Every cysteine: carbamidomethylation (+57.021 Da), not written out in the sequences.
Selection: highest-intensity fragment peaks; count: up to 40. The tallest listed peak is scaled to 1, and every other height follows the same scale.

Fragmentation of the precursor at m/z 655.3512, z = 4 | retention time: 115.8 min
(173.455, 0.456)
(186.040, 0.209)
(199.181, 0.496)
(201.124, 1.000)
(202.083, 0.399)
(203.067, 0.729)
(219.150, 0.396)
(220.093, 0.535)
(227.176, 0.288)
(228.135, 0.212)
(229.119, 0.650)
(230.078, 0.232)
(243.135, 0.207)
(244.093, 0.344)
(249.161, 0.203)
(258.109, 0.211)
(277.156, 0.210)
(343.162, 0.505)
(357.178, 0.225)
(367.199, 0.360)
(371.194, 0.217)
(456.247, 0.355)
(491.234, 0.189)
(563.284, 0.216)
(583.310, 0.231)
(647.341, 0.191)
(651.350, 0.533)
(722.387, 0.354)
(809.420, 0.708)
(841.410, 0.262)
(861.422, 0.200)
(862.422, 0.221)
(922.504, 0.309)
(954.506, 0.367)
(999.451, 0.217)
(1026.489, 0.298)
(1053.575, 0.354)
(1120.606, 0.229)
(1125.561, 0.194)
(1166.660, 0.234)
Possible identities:
1) APLSDVSGNANVLIFPTLSAGNIGYK (90%)
PTMs: none | Theoretical neutral mass: 2617.3752 Da | Explained intensity: 25% | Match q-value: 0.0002 | Source protein: Phosphate acetyltransferase (pta, D5RD20) | Residues: 260-285 | Taxon: Fusobacterium nucleatum | Order not fixed by the main ion series: A1-V6, S7-N9, A10-N11, L13-F15, P16-T17, G21-I23, G24-K26
Assignments:
(173.455, 0.456) "unassigned"
(186.040, 0.209) "unassigned"
(199.181, 0.496) "unassigned"
(201.124, 1.000) "unassigned"
(202.083, 0.399) "unassigned"
(203.067, 0.729) "unassigned"
(219.150, 0.396) "unassigned"
(220.093, 0.535) "unassigned"
(227.176, 0.288) "unassigned"
(228.135, 0.212) "unassigned"
(229.119, 0.650) "unassigned"
(230.078, 0.232) "unassigned"
(243.135, 0.207) "unassigned"
(244.093, 0.344) "unassigned"
(249.161, 0.203) "unassigned"
(258.109, 0.211) "unassigned"
(277.156, 0.210) "unassigned"
(343.162, 0.505) "unassigned"
(357.178, 0.225) "unassigned"
(367.199, 0.360) "y3"
(371.194, 0.217) "unassigned"
(456.247, 0.355) "unassigned"
(491.234, 0.189) "unassigned"
(563.284, 0.216) "unassigned"
(583.310, 0.231) "b6"
(647.341, 0.191) "unassigned"
(651.350, 0.533) "y6"
(722.387, 0.354) "y7"
(809.420, 0.708) "y8"
(841.410, 0.262) "b9"
(861.422, 0.200) "unassigned"
(862.422, 0.221) "unassigned"
(922.504, 0.309) "y9"
(954.506, 0.367) "unassigned"
(999.451, 0.217) "unassigned"
(1026.489, 0.298) "b11"
(1053.575, 0.354) "unassigned"
(1120.606, 0.229) "y11"
(1125.561, 0.194) "b12"
(1166.660, 0.234) "unassigned"

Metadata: Derived from Fusobacterium nucleatum subsp. nucleatum ATCC 23726. Recorded for this sample: strain: ATCC 23726; material: cells; genome: NZ_CP028109.1. For digestion, trypsin was used. MS instrument: Orbitrap Fusion | fragmentation: HCD.